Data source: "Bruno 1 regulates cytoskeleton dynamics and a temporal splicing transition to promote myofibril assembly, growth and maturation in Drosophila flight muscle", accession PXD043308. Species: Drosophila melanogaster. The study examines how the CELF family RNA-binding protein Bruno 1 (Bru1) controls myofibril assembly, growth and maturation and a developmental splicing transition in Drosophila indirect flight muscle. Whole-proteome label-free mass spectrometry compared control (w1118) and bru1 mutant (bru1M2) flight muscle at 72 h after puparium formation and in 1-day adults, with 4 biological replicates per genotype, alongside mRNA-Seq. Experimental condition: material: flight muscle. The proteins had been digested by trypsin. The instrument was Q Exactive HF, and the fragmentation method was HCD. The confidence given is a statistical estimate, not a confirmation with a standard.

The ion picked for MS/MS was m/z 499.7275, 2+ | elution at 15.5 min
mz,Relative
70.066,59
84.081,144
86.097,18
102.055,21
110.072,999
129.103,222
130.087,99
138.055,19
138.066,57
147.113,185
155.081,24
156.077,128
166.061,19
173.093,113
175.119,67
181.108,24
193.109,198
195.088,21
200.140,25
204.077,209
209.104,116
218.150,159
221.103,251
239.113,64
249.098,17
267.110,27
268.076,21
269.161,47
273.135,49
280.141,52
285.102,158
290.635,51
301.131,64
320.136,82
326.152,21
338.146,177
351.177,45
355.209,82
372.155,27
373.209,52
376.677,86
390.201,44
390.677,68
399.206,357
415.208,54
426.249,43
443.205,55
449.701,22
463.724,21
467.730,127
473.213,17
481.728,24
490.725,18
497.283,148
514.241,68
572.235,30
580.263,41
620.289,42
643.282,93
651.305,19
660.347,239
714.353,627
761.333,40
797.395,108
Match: HM[+15.9949]PNEQAR (0.75)
Measured neutral mass: 997.440 Da
Fragment ions: imm(P) = 70.066; imm(E) = 102.055; imm(H) = 110.072; y1 = 175.119; b2-CH4SO = 221.103; b2 = 285.102; precursor-CH4SO^2 = 467.730; precursor-H2O^2 = 490.725; y6 = 714.353; y7-CH4SO = 797.395
Apparently also in the isolation window: AEHYAAHAK (2+), giving y1 = 147.113; y2 = 218.150; b3 = 338.146; y3 = 355.209; y4 = 426.249; y5 = 497.283; b6 = 643.282; y6 = 660.347